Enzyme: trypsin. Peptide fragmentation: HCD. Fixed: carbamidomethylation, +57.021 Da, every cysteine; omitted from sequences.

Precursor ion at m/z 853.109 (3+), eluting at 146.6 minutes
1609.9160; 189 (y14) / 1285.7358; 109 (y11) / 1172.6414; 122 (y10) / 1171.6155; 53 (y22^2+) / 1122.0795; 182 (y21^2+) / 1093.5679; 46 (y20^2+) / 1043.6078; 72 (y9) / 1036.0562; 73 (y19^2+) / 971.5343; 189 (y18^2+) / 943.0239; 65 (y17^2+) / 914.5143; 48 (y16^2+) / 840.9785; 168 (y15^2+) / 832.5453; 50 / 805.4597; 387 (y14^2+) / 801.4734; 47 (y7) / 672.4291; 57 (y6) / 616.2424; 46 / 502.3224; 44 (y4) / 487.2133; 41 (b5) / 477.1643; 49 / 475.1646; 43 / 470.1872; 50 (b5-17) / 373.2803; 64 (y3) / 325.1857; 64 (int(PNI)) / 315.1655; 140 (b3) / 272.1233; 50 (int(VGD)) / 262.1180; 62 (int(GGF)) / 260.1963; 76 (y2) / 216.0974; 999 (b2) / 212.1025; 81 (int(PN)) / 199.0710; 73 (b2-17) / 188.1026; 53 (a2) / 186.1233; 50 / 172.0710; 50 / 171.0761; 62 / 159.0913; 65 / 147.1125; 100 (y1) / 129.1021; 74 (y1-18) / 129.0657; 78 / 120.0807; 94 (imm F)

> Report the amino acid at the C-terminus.
Lysine (K)

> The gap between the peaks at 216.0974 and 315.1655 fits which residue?
Gap: 99.0681 | Match: valine (V) | Residue mass: 99.0684

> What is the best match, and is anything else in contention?
TNVGDEGGFAPNILENKEGLELLK
Match confidence: 0.99

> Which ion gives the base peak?
Assignment for m/z 216.0974: b2, i.e. the first 2 residues (TN), charge 1+.

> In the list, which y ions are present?
y1, y2, y3, y4, y6, y7, y9, y10, y11, y14, y15, y16, y17, y18, y19, y20, y21 and y22.